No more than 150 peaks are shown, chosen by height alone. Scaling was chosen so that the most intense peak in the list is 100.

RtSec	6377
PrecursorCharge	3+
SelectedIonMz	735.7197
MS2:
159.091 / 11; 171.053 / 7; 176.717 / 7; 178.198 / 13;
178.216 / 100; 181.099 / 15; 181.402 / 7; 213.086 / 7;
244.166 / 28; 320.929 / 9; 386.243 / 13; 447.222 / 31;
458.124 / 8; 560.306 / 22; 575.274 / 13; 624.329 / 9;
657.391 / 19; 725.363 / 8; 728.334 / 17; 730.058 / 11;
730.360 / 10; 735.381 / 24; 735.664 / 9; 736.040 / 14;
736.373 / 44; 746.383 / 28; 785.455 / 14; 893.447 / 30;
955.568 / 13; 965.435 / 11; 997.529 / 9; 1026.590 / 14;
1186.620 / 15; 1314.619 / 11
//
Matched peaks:
* 244.166 = y2 +PK
* 386.243 = y4 +AA
* 657.391 = y7 +ATV
* 785.455 = y8 +Q
* 955.568 = y10 +GL
* 1026.590 = y11 +A
* 1186.620 = y12 +C[Carbamidomethyl]
* 181.099 = b2-CH4SO
* 730.058 = prec-NH3 3+
Call: M[Oxidation]PFSEVKALC[Carbamidomethyl]AGLQATVAAPK
Certainty: probable
Chemical formula: C97H161N25O29S2
Precursor error: +1.8 ppm
Intensity explained: 23%
Bond coverage: 7 of 20
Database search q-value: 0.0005
Neutral mass: 2204.137 Da
Order taken from the database: M1-L9, G12-L13, A15-V17, P20-K21
Likely interfering peptide: EGFGHLSPTGTTEFWLGNEK (3+), giving y4 447.222, y5 560.306, b7 728.334, y6 746.383

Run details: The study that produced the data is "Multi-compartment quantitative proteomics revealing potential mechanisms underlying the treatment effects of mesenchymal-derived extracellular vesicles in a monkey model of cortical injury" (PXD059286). Source species: Macaca mulatta. Digest: trypsin. The measurements used Orbitrap Fusion Lumos as the mass spectrometer and HCD for fragmentation.